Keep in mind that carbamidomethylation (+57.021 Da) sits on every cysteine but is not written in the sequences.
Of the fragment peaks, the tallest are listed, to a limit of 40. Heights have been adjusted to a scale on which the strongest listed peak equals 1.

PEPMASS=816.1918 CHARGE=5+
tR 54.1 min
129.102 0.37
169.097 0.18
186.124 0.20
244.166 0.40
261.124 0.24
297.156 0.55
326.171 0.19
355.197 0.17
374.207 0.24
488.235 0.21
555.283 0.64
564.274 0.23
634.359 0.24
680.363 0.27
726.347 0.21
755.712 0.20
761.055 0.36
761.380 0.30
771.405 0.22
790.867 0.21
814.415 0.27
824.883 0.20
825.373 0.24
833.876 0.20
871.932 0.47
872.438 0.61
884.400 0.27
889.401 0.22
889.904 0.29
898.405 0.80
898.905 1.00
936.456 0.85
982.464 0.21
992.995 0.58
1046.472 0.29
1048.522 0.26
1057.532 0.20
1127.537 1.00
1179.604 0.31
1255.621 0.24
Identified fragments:
244.166: y2 +PK
488.235: y4 +DE
1127.537: y10
564.274: y10²⁺
1255.621: y11 +K
814.415: y15²⁺
871.932: y16²⁺ +D
936.456: y17²⁺ +E
992.995: y18²⁺ +I
761.055: y21³⁺ +PAQ
326.171: b3 +IPD
680.363: b7
833.876: b15²⁺
898.405: b16²⁺ +E
1046.472: b19²⁺ +PAQ
129.102: y1-H2O
355.197: y3-H2O
1048.522: y19-NH3²⁺
824.883: b15-H2O²⁺
825.373: b15-NH3²⁺
889.401: b16-H2O²⁺
169.097: int PA
297.156: int PAQ
872.438: y16²⁺ isotope
889.904: b16-H2O²⁺ isotope
898.905: b16²⁺ isotope
Ranked matches:
1) IPDPSAVKPEDWDESEPAQIEDSSVVKPAGWLDDEPK isolated at M+1, 85%
Modified residues: none | Taxon: Homo sapiens | Observed mass: 4075.923 Da (M+1 peak) | Stretches of unproven order: I1-D3, P4-V7, K8-S15, P17-Q19, S23-V26, P28-D33, D34-E35, P36-K37

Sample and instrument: Sample species: Homo sapiens. Cleavage enzyme: trypsin. Fragmentation = HCD.